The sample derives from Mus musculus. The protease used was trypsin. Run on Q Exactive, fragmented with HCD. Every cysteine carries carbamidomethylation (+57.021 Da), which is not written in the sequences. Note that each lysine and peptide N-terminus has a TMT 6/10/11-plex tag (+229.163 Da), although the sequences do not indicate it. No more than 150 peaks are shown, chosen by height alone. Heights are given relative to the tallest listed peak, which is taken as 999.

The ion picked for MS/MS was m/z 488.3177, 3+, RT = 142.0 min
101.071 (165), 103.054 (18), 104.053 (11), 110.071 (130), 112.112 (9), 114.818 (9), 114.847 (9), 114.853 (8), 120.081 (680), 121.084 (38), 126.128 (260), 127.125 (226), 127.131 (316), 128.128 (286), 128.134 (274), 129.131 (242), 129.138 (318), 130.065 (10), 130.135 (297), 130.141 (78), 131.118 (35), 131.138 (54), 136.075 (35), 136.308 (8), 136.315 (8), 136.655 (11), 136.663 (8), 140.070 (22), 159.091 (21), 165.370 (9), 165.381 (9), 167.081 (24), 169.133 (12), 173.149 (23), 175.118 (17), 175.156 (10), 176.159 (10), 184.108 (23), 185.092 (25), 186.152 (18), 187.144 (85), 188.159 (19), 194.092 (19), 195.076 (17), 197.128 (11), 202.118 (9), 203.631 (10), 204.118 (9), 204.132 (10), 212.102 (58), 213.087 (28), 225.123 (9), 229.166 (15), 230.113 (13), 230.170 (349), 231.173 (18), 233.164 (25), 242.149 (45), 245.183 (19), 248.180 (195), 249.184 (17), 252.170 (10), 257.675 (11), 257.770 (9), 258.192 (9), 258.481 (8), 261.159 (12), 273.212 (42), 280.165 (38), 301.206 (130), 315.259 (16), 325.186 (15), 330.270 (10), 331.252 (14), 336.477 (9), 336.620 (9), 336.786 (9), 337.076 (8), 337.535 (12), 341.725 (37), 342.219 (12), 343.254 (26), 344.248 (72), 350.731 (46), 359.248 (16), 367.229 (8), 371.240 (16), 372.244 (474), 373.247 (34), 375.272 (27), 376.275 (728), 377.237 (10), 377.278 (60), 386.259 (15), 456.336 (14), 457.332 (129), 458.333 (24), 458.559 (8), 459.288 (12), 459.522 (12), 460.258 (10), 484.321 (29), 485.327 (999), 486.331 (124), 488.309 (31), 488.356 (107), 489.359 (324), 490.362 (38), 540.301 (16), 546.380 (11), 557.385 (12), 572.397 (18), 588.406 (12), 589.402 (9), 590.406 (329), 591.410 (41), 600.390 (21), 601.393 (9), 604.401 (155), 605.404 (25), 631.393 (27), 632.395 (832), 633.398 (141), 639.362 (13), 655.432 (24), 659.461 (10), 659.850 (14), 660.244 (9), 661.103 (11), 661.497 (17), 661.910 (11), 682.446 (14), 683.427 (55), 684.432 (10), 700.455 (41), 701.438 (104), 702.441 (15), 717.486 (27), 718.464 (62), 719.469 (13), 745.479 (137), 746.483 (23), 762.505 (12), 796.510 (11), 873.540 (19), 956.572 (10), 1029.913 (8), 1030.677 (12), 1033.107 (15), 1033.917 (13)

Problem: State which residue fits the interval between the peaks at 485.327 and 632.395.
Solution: Observed 147.068, residue mass 147.068, matched to phenylalanine (F).

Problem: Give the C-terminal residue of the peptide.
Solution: Residue: lysine (K).

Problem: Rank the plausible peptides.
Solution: AALFLQTLK (confidence 0.99)

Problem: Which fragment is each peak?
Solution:
376.275,y1
245.183,y2++
590.406,y3
718.464,y4
301.206,b1
372.244,b2
485.327,b3
632.395,b4
745.479,b5
873.540,b6
359.248,y1-NH3
572.397,y3-H2O
700.455,y4-H2O
701.438,y4-NH3
350.731,y4-H2O++
956.572,b7-H2O
273.212,a1
344.248,a2
457.332,a3
604.401,a4
717.486,a5
202.118,QT-CO internal
212.102,QT-H2O internal
230.113,QT internal
233.164,LF-CO internal
242.149,LQ internal
261.159,LF internal
101.071,imm Q
120.081,imm F
230.170,intact tag
126.128,reporter
127.125,reporter
127.131,reporter
128.128,reporter
128.134,reporter
129.131,reporter
129.138,reporter
130.135,reporter
130.141,reporter
131.138,reporter
121.084,imm F 13C
231.173,intact tag 13C
373.247,b2 13C
377.278,y1 13C
458.333,a3 13C
486.331,b3 13C
591.410,y3 13C
605.404,a4 13C
633.398,b4 13C
702.441,y4-NH3 13C
719.469,y4 13C
746.483,b5 13C

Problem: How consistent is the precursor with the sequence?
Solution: Theory gives m/z 488.3181; the error is then -0.8 ppm.